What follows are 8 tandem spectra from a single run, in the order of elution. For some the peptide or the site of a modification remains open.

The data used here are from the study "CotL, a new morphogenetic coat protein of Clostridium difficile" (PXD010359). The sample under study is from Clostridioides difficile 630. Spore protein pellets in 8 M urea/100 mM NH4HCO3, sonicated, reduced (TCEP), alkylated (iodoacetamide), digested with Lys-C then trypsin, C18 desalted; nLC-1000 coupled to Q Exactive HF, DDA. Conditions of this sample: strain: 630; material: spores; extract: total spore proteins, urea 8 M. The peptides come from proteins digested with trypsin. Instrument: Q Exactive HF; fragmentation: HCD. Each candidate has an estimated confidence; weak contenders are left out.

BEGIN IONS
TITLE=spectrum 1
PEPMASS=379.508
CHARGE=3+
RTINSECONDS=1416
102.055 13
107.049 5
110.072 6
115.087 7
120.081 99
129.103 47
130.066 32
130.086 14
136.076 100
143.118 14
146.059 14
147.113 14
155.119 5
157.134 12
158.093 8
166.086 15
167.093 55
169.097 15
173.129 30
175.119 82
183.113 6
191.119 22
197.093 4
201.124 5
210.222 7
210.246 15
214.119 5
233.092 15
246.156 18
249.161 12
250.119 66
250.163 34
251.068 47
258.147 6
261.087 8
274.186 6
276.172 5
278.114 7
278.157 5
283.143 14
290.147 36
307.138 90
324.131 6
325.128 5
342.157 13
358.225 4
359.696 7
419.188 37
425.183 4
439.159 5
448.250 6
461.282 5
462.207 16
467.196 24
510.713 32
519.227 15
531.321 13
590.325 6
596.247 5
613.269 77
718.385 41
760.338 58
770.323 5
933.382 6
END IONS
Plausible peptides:
1. VNYFH(cam)EDR: 75%
2. something else: 25%
Measured neutral mass: 1135.502 Da
Annotated peaks: y1+ +R = 175.119; y2+ +D = 290.147; y3+ +E = 419.188; y4+ +H(cam) = 613.269; y4++ = 307.138; y5+ +F = 760.338; y6++ +Y = 462.207; y7++ +N = 519.227; b2+ +VN = 214.119; y1-NH3+ = 158.093; y4-NH3+ = 596.247; y7-NH3++ = 510.713; b2-NH3+ = 197.093; int(NY-CO) = 250.119; int(NY) = 278.114; int(H(cam)E) = 324.131; int(FH(cam)) = 342.157; int(NYF) = 425.183; int(H(cam)ED) = 439.159; imm(E) = 102.055; imm(H) = 110.072; imm(F) = 120.081; imm(Y) = 136.076

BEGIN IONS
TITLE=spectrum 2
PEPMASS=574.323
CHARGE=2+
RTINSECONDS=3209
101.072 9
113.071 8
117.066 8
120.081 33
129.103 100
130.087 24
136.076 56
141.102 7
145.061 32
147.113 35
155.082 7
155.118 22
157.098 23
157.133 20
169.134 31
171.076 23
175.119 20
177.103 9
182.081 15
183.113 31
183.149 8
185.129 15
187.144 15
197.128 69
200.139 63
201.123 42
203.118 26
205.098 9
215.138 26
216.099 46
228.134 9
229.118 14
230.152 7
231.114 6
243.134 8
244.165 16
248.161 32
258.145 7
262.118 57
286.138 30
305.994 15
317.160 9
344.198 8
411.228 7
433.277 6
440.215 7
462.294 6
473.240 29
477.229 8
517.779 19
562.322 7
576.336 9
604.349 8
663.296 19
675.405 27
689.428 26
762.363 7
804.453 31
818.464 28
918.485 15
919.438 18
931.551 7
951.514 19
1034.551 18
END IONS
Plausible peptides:
1. SGALELNTLTK as its M+1 isotope: 99%
Modifications: none | Formula: C49H87N13O18 | Backbone bonds with an ion: 7 of 10 | Taxon: Clostridioides difficile | Measured neutral mass: 1146.631 Da (M+1 peak)
Annotated peaks: y1+ +K = 147.113; y2+ +T = 248.161; y4+ +TL = 462.294; y5+ +N = 576.336; y7+ +EL = 818.464; y8+ +L = 931.551; b2+ +SG = 145.061; b3+ +A = 216.099; y1-H2O+ = 129.103; y1-NH3+ = 130.087; y2-H2O+ = 230.152; b5-H2O+ = 440.215; a2+ = 117.066

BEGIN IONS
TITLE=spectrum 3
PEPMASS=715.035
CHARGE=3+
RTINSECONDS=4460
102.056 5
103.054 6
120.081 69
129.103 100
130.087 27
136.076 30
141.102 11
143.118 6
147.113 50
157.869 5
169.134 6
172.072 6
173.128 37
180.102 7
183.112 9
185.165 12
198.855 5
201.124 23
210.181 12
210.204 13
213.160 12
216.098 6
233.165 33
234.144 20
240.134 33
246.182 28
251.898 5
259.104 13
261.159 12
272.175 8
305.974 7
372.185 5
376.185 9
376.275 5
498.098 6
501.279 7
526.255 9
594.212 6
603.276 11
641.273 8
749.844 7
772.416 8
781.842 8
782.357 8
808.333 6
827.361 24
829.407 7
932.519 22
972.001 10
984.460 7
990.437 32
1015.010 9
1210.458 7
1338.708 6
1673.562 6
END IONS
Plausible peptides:
1. ISGNIDGFDYKNTNMLLVK as its M+1 isotope: 90%
Modifications: none | Formula: C95H152N24O30S | Backbone bonds with an ion: 8 of 18 | Taxon: Clostridioides difficile | Measured neutral mass: 2142.083 Da (M+1 peak)
Annotated peaks: y1+ +K = 147.113; y2+ +V = 246.182; y8+ = 932.519; y11+ +DYK = 1338.708; y14++ +DGF = 829.407; y18++ = 1015.010; b2+ +IS = 201.124; b4+ +GN = 372.185; y1-H2O+ = 129.103; y1-NH3+ = 130.087; b2-H2O+ = 183.112; b3-H2O+ = 240.134; b15-NH3++ = 827.361; a2+ = 173.128; int(GN) = 172.072; int(LV-CO) = 185.165; int(LV) = 213.160; int(NT) = 216.098; int(SGN) = 259.104; imm(F) = 120.081; imm(Y) = 136.076

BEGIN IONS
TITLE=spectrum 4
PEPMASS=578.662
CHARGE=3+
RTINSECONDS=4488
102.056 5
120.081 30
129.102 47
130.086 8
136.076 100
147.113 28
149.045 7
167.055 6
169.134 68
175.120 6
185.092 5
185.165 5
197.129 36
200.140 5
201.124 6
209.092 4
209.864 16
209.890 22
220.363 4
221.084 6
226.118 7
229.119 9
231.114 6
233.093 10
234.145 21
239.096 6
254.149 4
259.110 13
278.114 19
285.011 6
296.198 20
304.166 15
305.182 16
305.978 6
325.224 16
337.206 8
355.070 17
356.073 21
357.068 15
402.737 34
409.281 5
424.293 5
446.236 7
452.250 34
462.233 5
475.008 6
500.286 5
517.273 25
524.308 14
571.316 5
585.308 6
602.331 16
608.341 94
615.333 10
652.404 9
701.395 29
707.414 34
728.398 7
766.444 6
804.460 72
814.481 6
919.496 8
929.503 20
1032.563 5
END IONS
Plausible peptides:
1. YNKPVVLDPVGVFASK as its M+1 isotope: 99%
Modifications: none | Formula: C82H129N19O22 | Backbone bonds with an ion: 11 of 15 | Taxon: Clostridioides difficile | Measured neutral mass: 1732.964 Da (M+1 peak)
Annotated peaks: y1+ +K = 147.113; y2+ +S = 234.145; y3+ +A = 305.182; y4+ +F = 452.250; y6+ +GV = 608.341; y7+ +V = 707.414; y8+ +P = 804.460; y8++ = 402.737; y9+ +D = 919.496; y10+ +L = 1032.563; b2+ +YN = 278.114; b5+ +KPV = 602.331; b6+ +V = 701.395; b7+ +L = 814.481; b8+ +D = 929.503; y1-H2O+ = 129.102; y1-NH3+ = 130.086; b5-NH3+ = 585.308; int(PV-CO) = 169.134; int(PV) = 197.129; int(LD-CO) = 201.124; int(LD) = 229.119; int(PVG) = 254.149; int(PVV) = 296.198; int(GVF) = 304.166; int(KPV) = 325.224; int(PVVL) = 409.281; int(KPVV) = 424.293; int(PVGVF) = 500.286; int(PVVLD) = 524.308; imm(F) = 120.081; imm(Y) = 136.076

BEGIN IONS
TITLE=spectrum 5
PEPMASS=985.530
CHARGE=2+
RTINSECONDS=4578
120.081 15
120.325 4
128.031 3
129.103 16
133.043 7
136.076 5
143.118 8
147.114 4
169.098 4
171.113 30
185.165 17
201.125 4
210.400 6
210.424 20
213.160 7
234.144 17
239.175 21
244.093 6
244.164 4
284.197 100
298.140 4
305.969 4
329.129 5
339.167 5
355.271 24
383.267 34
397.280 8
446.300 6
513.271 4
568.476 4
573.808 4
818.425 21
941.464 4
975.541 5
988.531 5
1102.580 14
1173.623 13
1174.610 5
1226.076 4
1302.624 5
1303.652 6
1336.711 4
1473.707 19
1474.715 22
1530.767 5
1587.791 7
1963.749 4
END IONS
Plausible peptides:
1. VALVIGNEAN(deam)GINEELVSK: 70%
2. VALVIGN(deam)EANGINEELVSK: 20%
Taxon: Clostridioides difficile | Measured neutral mass: 1969.045 Da
Annotated peaks (best match): y1+ +K = 147.114; y2+ +S = 234.144; y4+ +LV = 446.300; y7+ +NEE = 818.425; y9+ +GI = 988.531; y11+ +AN(deam) = 1174.610; y12+ +E = 1303.652; y14+ +GN = 1474.715; y15+ +I = 1587.791; b2+ +VA = 171.113; b3+ +L = 284.197; b4+ +V = 383.267; y1-H2O+ = 129.103; a2+ = 143.118; a4+ = 355.271; int(LV-CO) = 185.165; int(LV) = 213.160; int(NE) = 244.093; int(ALVI) = 397.280

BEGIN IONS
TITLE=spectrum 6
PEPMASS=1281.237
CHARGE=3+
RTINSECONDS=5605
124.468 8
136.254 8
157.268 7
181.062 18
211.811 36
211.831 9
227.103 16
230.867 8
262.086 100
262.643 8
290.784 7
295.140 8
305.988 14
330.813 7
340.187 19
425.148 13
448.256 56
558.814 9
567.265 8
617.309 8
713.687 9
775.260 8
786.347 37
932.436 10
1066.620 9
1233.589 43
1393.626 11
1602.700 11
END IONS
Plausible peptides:
1. NM(ox)YPTDLNYYKELDAEPEIMC(cam)PGGSC(cam)IVDPFGK as its M+2 isotope: 55%
2. something else: 45%
Measured neutral mass: 3840.689 Da (M+2 peak)
Annotated peaks: y4+ = 448.256; y12+ = 1233.589; y12++ = 617.309; y13+ +C(cam) = 1393.626; y17++ = 932.436; b2+ +NM(ox) = 262.086; b3+ +Y = 425.148; int(EP) = 227.103; int(PEI) = 340.187

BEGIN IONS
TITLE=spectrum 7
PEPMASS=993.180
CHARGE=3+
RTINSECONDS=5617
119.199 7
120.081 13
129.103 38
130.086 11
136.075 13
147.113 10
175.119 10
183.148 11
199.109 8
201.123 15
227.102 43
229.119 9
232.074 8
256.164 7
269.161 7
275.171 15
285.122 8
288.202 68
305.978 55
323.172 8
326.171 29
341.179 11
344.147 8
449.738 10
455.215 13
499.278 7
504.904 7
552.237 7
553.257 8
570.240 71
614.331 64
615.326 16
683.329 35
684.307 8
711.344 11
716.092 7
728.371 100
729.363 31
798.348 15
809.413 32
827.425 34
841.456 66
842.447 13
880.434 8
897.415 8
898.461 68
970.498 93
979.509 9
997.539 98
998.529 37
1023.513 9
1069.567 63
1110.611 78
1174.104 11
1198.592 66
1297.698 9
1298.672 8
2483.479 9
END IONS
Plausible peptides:
1. IHTSTSTVAVLPEVEDVEVEINPNDLR as its M+1 isotope: 99%
Modifications: none | Formula: C128H210N34O47 | Backbone bonds with an ion: 13 of 26 | Taxon: Clostridioides difficile | Measured neutral mass: 2976.518 Da (M+1 peak)
Annotated peaks: y1+ +R = 175.119; y2+ +L = 288.202; y5+ +PND = 614.331; y7+ +IN = 841.456; y8+ +E = 970.498; y9+ +V = 1069.567; y10+ +E = 1198.592; y11+ +V = 1297.698; b7+ = 728.371; b8+ +V = 827.425; b9+ +A = 898.461; b9++ = 449.738; b10+ +V = 997.539; b10++ = 499.278; b11+ +L = 1110.611; y6-NH3+ = 711.344; b8-H2O+ = 809.413; b10-H2O+ = 979.509; int(PE-CO) = 199.109; int(TV) = 201.123; int(PE) = 227.102; int(EV) = 229.119; int(PEV) = 326.171; int(VED) = 344.147; int(PEVE) = 455.215; int(PEVED) = 570.240

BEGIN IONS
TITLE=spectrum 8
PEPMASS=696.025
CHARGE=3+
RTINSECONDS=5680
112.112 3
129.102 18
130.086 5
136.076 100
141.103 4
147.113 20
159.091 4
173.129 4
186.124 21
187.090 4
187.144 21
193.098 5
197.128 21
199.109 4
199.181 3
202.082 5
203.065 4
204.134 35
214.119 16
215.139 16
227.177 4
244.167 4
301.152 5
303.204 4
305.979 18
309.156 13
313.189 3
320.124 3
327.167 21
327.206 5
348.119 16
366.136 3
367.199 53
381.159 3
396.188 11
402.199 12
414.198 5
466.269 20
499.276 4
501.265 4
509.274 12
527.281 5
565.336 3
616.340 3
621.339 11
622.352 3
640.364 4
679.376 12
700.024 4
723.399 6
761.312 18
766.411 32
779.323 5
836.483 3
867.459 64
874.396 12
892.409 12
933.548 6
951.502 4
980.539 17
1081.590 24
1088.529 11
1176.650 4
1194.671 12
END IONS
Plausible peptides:
1. N(deam)SYPTQSILTITSNVVYGK: 98%
Modifications: deamidation on N1 | Formula: C93H148N22O32 | Backbone bonds with an ion: 14 of 18 | Taxon: Clostridioides difficile | Measured neutral mass: 2085.053 Da
Annotated peaks: y1+ +K = 147.113; y2+ +G = 204.134; y3+ +Y = 367.199; y4+ +V = 466.269; y5+ +V = 565.336; y6+ +N = 679.376; y7+ +S = 766.411; y8+ +T = 867.459; y9+ +I = 980.539; y10+ +T = 1081.590; y11+ +L = 1194.671; b2+ +N(deam)S = 203.065; b3+ +Y = 366.136; b7+ = 779.323; b8+ +I = 892.409; y1-H2O+ = 129.102; y1-NH3+ = 130.086; y2-H2O+ = 186.124; y11-H2O+ = 1176.650; b3-H2O+ = 348.119; b7-H2O+ = 761.312; b8-H2O+ = 874.396; b10-H2O+ = 1088.529; int(LT-CO) = 187.144; int(LT-H2O) = 197.128; int(PT) = 199.109; int(IL-CO) = 199.181; int(SN) = 202.082; int(NV) = 214.119; int(LT) = 215.139; int(IL) = 227.177; int(SNV) = 301.152; int(PTQ-H2O) = 309.156; int(NVV) = 313.189; int(PTQ) = 327.167; int(TSNV) = 402.199; int(PTQS) = 414.198; int(PTQSI) = 527.281; int(PTQSIL) = 640.364; imm(Y) = 136.076